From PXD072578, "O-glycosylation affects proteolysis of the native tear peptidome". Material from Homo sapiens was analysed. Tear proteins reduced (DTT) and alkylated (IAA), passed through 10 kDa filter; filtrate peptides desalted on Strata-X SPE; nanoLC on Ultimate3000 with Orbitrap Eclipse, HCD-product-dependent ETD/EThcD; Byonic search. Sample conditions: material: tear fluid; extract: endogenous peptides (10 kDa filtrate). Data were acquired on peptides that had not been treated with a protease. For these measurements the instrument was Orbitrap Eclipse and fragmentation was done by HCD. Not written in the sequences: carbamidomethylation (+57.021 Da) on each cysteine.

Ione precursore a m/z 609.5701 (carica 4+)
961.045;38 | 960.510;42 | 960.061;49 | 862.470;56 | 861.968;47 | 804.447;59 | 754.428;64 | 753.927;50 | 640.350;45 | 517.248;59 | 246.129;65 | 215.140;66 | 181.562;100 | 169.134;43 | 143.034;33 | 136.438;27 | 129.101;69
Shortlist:
  KCLDPVDTPNPTRRKPGKCPV (prob. 0.90)
Modifications: only the fixed ones
Elemental formula: C103H175N33O31S2
Precursor mass error: -2.5 ppm
Bond coverage: 5 of 20
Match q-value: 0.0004
Protein match: Antileukoproteinase (SLPI, P03973)
Observed mass: 2434.251 Da
Fragment assignments: {"y2": 215.140, "b4": 517.248, "y17+++": 640.350, "y13++": 753.927, "y13++ isotope": 754.428, "y14++": 804.447, "y15++": 861.968, "y15++ isotope": 862.470}